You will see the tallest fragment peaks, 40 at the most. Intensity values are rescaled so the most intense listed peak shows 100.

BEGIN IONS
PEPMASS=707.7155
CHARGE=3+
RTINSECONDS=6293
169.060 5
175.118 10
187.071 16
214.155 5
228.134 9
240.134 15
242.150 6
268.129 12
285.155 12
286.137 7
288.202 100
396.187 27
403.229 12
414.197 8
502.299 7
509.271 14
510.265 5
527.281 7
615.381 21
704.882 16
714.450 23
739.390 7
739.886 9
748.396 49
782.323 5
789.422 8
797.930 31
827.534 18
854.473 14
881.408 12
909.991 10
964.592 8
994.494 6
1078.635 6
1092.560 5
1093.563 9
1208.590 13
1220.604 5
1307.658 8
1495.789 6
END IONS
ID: EGVQLVSGGTDNHLVLVDLR 99%
Modified residues: none
Elemental formula: C91H153N27O31
Theoretical neutral mass: 2120.1226 Da
Mass error: +1.0 ppm
Organism: Bacillus atrophaeus
Order not fixed by the main ion series: E1-G2, G8-D11
What each peak is: 175.12 y1, 288.20 y2, 403.23 y3, 502.30 y4, 615.38 y5, 714.45 y6, 827.53 y7, 964.59 y8, 1078.64 y9, 704.88 y13++, 1495.79 y14, 748.40 y14++, 797.93 y15++, 854.47 y16++, 187.07 b2, 286.14 b3, 414.20 b4, 527.28 b5, 739.39 y14-H2O++, 739.89 y14-NH3++, 789.42 y15-NH3++, 909.99 y17-NH3++, 169.06 b2-H2O, 268.13 b3-H2O, 396.19 b4-H2O, 509.27 b5-H2O, 214.16 QL-CO internal, 228.13 VQ internal, 242.15 QL internal, 285.16 GVQ internal

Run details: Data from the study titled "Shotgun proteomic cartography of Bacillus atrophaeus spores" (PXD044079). Species: Bacillus atrophaeus ATCC 9372. Experimental condition: strain: ATCC 9372; material: spores; extract: SDS-PAGE single band, trypsin digest. Digestion protease: trypsin. What were the spectra measured on? Q Exactive HF.